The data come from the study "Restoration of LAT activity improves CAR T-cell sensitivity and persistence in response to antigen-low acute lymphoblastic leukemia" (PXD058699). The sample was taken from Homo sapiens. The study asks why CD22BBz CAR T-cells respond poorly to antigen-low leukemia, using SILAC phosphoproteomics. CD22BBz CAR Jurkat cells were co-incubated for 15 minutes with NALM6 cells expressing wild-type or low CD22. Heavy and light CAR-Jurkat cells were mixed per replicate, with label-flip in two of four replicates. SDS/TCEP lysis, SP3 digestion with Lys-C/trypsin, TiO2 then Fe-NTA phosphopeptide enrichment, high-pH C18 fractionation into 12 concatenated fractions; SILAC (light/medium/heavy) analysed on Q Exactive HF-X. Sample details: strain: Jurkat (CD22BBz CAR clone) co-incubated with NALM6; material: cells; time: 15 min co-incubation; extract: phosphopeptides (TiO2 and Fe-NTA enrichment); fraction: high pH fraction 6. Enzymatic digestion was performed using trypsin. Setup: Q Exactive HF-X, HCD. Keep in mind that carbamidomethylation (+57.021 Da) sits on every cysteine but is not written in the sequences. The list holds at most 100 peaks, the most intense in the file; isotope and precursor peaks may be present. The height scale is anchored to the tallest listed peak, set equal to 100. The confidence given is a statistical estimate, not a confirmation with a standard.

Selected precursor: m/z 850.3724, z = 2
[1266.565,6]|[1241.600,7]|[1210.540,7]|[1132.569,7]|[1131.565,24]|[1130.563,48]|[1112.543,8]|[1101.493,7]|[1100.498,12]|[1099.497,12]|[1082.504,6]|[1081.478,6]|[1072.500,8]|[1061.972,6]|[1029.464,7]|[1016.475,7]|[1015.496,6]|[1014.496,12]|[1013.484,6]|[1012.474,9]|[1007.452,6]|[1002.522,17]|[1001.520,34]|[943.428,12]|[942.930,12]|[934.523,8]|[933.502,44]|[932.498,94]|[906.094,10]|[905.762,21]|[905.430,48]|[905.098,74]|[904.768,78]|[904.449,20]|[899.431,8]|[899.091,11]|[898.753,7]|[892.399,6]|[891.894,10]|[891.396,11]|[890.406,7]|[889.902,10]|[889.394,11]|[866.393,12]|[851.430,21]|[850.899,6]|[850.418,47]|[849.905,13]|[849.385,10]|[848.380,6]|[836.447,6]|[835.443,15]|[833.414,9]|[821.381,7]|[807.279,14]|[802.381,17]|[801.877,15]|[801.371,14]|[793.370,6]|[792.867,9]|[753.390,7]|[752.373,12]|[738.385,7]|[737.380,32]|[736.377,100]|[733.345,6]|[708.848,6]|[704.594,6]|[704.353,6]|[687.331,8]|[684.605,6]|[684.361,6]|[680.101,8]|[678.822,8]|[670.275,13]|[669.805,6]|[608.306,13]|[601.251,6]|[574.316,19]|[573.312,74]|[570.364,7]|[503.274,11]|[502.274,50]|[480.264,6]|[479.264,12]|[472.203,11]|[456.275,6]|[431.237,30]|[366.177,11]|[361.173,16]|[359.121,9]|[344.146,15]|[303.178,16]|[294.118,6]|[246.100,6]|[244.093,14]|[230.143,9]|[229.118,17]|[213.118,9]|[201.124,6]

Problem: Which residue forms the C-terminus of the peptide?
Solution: The residue is arginine (R).

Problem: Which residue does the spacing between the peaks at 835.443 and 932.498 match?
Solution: The gap comes to 97.055. The residue that fits is proline (P), residue mass 97.053.

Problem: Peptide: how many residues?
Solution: 14 amino acid residues.

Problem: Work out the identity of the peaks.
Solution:
303.178	y2 +QR
431.237	y3 +Q
502.274	y4 +A
573.312	y5 +A
736.377	y6 +Y
835.443	y7 +V
932.498	y8 +P
1099.497	y9 +S(+79.97)
229.118	b2 +LD
344.146	b3 +D
472.203	b4 +Q
601.251	b5 +E
1001.520	y9-H3PO4
1081.478	y9-H2O
1130.563	y10-H3PO4
1210.540	y10-H2O
669.805	y11-H2O^2+
687.331	y12-H3PO4^2+
670.275	b6-H3PO4
866.393	b8-H3PO4
1029.464	b9-H3PO4
201.124	a2
244.093	int DQ
359.121	int DDQ
503.274	y4 isotope
574.316	y5 isotope
737.380	y6 isotope
738.385	y6 2nd isotope
836.447	y7 isotope
933.502	y8 isotope
1002.522	y9-H3PO4 isotope
1100.498	y9 isotope
1101.493	y9 2nd isotope
1131.565	y10-H3PO4 isotope
1132.569	y10-H3PO4 2nd isotope

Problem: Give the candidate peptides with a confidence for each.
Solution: LDDQES(+79.97)PVYAAQQR - 0.99

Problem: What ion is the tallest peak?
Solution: The peak at m/z 736.377 comes from y6, that is, the last 6 residues (YAAQQR), charge 1+.

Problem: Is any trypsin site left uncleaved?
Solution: Zero missed sites.

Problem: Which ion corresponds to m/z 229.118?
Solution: Peak at m/z 229.118, assigned b2: the first 2 residues (LD), charge 1+.